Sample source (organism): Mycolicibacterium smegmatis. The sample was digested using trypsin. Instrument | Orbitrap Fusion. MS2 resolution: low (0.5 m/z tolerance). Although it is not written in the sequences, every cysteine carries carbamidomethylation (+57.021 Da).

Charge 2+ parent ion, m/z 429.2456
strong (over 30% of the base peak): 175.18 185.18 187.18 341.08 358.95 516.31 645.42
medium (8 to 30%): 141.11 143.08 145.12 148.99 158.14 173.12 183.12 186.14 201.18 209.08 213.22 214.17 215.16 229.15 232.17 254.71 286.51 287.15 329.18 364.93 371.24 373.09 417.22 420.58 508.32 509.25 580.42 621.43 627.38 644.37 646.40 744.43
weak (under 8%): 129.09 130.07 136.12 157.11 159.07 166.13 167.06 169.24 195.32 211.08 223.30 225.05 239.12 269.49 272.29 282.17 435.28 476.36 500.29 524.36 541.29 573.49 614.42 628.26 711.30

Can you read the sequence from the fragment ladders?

Precursor (2+) at m/z 429.2456: neutral mass 856.477 Da.

y ladder as read from the C-terminus, with water plus a proton (19.018) as the base:
y1 175.18: +156.16 = R
y2 232.17: +56.99 = G
y4 417.22: +185.05 = tentatively A + N, or G + K/Q, order unknown
y5 516.31: +99.09 = V
y6 645.42: +129.11 = E
y7 744.43: +99.01 = V
From the last y ion to the whole peptide (MH+): 113.05 = L/I

The steps fix LVEV(185.05 Da)GR, where a mass stands for residues that they leave open. Read L as L or I.

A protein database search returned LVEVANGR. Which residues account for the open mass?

The gap of 185.05 is AN, calculated 185.080.
Peptide mass: 856.477 Da (calculated).

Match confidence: 0.99
Peaks accounted for: 175.18 (y1); 232.17 (y2); 417.22 (y4); 516.31 (y5); 645.42 (y6); 744.43 (y7); 213.22 (b2); 157.11 (y1-H2O); 158.14 (y1-NH3); 215.16 (y2-NH3); 329.18 (y3-NH3); 627.38 (y6-H2O); 195.32 (b2-H2O); 185.18 (a2); 420.58 (p-H2O++); 646.40 (y6 13C)